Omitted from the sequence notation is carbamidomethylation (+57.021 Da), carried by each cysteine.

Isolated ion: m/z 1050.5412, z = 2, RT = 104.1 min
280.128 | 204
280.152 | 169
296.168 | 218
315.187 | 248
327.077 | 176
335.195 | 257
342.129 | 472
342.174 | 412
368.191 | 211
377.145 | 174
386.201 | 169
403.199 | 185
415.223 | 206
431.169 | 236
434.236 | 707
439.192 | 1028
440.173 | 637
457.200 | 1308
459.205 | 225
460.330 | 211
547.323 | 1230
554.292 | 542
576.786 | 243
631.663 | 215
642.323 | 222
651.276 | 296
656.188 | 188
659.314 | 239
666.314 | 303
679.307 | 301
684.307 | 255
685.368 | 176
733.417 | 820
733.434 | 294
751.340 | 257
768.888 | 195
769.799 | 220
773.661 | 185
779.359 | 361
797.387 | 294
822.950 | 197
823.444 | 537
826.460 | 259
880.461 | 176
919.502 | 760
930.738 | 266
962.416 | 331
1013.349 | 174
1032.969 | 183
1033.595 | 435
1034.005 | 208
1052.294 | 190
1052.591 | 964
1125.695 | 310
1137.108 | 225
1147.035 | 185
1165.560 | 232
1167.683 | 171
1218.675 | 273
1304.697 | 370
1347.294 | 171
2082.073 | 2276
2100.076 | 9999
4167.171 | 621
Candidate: QNVDPEISNALWSVLTWK [0.90]
Modifications: none; Formula: C96H146N24O29; Calculated monoisotopic mass: 2099.0688 Da; Precursor mass error: -0.4 ppm; Bonds covered: 7 of 17; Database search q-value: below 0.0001; Protein: Reticulon-like protein 1 (rtn1, P53694); Protein positions: 117-134; Organism: Schizosaccharomyces pombe; Order not shown by the fragments: Q1-V3, P5-I7, S8-L11, S13-V14, T16-K18
Labelled peaks:
m/z 434.236: y3+
m/z 547.323: y4+
m/z 733.417: y6+
m/z 919.502: y7+
m/z 1304.697: y11+
m/z 342.174: b3+
m/z 457.200: b4+
m/z 439.192: b4-H2O+
m/z 440.173: b4-NH3+
m/z 779.359: b7-NH3+
m/z 342.129: int DPE
m/z 386.201: int ISNA

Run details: The sample is from Schizosaccharomyces pombe 927. Proteins were subjected to digestion with trypsin. Measured on timsTOF Pro.